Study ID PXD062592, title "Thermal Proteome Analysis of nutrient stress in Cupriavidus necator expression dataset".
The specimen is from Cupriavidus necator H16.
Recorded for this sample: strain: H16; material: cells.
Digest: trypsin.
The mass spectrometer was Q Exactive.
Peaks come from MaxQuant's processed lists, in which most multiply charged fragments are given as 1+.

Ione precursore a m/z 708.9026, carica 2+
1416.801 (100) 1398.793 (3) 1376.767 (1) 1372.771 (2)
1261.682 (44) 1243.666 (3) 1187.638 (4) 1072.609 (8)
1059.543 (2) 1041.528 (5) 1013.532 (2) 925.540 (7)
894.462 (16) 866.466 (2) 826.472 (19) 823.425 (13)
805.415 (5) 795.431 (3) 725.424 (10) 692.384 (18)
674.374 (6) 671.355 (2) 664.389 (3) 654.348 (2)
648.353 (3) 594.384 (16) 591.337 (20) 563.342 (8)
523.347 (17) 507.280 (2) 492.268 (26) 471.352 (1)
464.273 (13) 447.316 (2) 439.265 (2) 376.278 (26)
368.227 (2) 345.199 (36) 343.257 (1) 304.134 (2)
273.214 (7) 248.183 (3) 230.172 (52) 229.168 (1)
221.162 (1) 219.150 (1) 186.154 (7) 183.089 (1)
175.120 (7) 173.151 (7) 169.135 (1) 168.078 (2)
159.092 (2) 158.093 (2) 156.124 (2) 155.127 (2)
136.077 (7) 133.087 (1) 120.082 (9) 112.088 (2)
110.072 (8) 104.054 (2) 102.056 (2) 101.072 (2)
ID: (tmt)-DFVTMAFK(tmt)
Match confidence: confident, 99%
Modifications: a TMT 6/10/11-plex tag on the N-terminus and a TMT 6/10/11-plex tag on K8 | Molecular formula: C61[13C]8H107N11[15N]2O16S | Precursor mass error: +1.3 ppm | Bonds covered: 7 of 7 | Neutral mass: 1415.791 Da | Stretches of unproven order: none
Matched peaks: immonium M at 104.054; immonium F at 120.082; tag ion at 230.172; int. TMA at 304.134; b1 at 345.199; y1 at 376.278; a2 at 464.273; b2 at 492.268; y2 at 523.347; a3 at 563.342; b3 at 591.337; y3 at 594.384; a4 at 664.389; b4-H2O at 674.374; b4 at 692.384; y4 at 725.424; a5 at 795.431; b5-H2O at 805.415; b5 at 823.425; y5 at 826.472; a6 at 866.466; b6 at 894.462; y6 at 925.540; a7 at 1013.532; b7 at 1041.528; y7 at 1072.609; prec at 1416.801